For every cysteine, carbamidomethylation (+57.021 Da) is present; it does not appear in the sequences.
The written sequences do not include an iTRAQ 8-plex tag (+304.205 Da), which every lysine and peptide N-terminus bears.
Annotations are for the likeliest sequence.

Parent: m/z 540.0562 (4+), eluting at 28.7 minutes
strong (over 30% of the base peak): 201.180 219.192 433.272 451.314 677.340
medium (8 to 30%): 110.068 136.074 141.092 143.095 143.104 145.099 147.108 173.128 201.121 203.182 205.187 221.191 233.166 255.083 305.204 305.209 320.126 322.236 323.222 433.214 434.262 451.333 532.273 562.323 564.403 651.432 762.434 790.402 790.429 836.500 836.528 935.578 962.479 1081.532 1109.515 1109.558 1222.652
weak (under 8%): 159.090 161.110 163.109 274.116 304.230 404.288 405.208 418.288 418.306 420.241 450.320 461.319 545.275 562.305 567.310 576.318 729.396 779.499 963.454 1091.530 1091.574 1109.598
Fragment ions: 320.126 [int(DGF)], 433.272 [b(1)], 451.314 [y(1)], 562.305 [b(2)], 564.403 [y(2)], 651.432 [y(3)], 677.340 [b(3)], 762.434 [a(4)], 779.499 [y(5)], 790.429 [b(4)], 836.528 [y(6)], 935.578 [y(7)], 962.479 [b(6)], 1091.530 [b(7)-H2O], 1109.558 [b(7)]
Leading candidate: QEDIDGFLVGGASLK (99%)
Elemental formula: C82[13C]14H157N23[15N]2O30
Theoretical neutral mass: 2156.1939 Da
Cleavages seen: 12 of 14
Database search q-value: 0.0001

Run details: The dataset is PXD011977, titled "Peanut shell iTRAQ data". Species: Arachis hypogaea. Experimental condition: run type: fraction series; material: shell; extract: high-pH reversed-phase peptide fraction; itraq channels: mixed treatment conditions. The proteins underwent trypsin digestion. The spectra were recorded on TripleTOF 5600.